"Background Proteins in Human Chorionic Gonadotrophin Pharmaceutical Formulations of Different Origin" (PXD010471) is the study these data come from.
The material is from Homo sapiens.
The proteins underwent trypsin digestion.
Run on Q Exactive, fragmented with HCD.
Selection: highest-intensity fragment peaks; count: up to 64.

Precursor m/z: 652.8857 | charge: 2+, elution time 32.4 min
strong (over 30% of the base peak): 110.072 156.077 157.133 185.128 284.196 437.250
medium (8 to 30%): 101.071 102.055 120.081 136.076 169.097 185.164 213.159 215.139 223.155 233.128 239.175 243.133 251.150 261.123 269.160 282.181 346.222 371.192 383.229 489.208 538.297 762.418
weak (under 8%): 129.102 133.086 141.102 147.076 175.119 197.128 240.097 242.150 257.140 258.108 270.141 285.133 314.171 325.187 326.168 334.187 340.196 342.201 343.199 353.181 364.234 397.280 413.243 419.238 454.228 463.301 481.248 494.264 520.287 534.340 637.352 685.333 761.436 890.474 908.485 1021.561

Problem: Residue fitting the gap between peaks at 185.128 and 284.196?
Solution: The two peaks differ by 99.068; this matches valine (V), residue mass 99.068.

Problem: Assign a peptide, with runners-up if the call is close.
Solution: ALVLEQLTPALH
ID confidence: very strong, 99%

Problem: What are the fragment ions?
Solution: 101.07 = imm. Q, 102.06 = imm. E, 110.07 = imm. H, 141.10 = int PA-CO, 156.08 = y1, 157.13 = a2, 169.10 = int PA, 185.13 = b2, 185.16 = int LV-CO, 197.13 = int LT-H2O, 213.16 = int LV, 215.14 = int LT, 240.10 = int EQ-H2O, 242.15 = int QL, 243.13 = int LE, 251.15 = y2-H2O, 258.11 = int EQ, 269.16 = y2, 282.18 = int PAL, 284.20 = b3, 325.19 = int QLT-H2O, 340.20 = y3, 342.20 = int VLE, 343.20 = int QLT, 353.18 = int LEQ-H2O, 371.19 = int LEQ, 383.23 = int LTPA, 397.28 = b4, 419.24 = y4-H2O, 437.25 = y4, 520.29 = y5-H2O, 538.30 = y5, 637.35 = b6-NH3, 761.44 = y7-H2O, 762.42 = y7-NH3, 890.47 = y8-H2O, 908.49 = y8, 1021.56 = y9